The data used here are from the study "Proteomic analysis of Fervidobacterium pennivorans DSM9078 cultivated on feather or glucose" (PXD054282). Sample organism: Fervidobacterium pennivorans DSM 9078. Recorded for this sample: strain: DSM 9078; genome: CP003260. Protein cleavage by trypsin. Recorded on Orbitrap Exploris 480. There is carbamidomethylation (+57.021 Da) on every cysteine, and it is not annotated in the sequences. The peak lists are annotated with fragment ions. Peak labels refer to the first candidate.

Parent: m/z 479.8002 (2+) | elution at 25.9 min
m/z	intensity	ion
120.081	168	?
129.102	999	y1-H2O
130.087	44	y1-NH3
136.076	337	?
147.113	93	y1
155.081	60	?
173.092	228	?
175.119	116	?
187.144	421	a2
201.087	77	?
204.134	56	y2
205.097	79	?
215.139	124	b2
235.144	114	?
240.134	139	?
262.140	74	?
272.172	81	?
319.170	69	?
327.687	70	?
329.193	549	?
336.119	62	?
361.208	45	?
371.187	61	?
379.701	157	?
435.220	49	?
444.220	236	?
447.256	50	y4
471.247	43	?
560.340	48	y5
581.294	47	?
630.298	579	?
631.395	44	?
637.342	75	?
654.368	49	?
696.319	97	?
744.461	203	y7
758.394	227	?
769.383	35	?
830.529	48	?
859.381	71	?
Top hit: TIIAIKDGK - 99%
Modifications: none | Calculated mass: 957.5859 Da | Share of listed intensity explained: 33% | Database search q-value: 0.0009 | Protein match: Periplasmic protein (DUF2233) (Ferpe_0083, H9U9Q2) | Residues: 453-461